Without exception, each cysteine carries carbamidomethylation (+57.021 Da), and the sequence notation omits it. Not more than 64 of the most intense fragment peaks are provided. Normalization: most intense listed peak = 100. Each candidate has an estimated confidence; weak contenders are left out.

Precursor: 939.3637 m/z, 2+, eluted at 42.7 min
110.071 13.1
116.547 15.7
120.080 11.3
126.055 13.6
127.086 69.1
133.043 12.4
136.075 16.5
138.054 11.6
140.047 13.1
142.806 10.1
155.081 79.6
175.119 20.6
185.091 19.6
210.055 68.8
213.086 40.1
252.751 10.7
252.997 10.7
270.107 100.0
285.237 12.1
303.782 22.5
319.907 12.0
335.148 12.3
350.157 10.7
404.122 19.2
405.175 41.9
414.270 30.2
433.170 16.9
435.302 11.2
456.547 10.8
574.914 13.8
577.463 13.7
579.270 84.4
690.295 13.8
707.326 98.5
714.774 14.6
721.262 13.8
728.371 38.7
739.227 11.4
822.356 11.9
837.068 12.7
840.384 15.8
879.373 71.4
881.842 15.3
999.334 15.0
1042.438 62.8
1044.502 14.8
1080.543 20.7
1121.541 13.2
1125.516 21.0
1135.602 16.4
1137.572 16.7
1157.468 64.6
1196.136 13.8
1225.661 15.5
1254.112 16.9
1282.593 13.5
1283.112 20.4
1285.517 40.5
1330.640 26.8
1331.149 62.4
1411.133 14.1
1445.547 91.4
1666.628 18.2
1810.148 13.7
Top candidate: DPGYCQDYGDQPFCR 0.99
Mods: only the fixed ones; Molecular formula: C79H108N22O28S2; Calculated mass: 1876.7145 Da; Precursor error: -0.9 ppm; Explained intensity: 60%; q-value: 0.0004; Protein match: Uncharacterized protein LOC116297886 (LOC116297886, A0A6P8I2N1); Measured neutral mass: 1876.713 Da; Cleavage: one end was not made by the enzyme; Residues whose order the peaks leave open: P12-F13
Labelled peaks: 270.107 [b3], 707.326 [y5], 1445.547 [y11], 579.270 [y4], 155.081 [internal-PG], 879.373 [y7], 127.086 [internal-PG-CO], 1157.468 [y9], 1042.438 [y8], 405.175 [a4], 1285.517 [y10], 213.086 [b2], 175.119 [y1], 185.091 [a2], 404.122 [internal-CQD], 433.170 [b4], 136.075 [immonium Y], 881.842 [y14^2], 999.334 [b8], 714.774 [y11-NH3^2], 721.262 [b6], 690.295 [y5-NH3], 133.043 [immonium C(cam)], 335.148 [y2], 822.356 [y6], 120.080 [immonium F]

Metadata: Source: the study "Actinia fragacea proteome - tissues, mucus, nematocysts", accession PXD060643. Derived from Actinia fragacea. Sample details: extract: SDT buffer protein extract, trypsin digest. Proteolysis was carried out with trypsin. Which instrument and fragmentation? Q Exactive HF and HCD.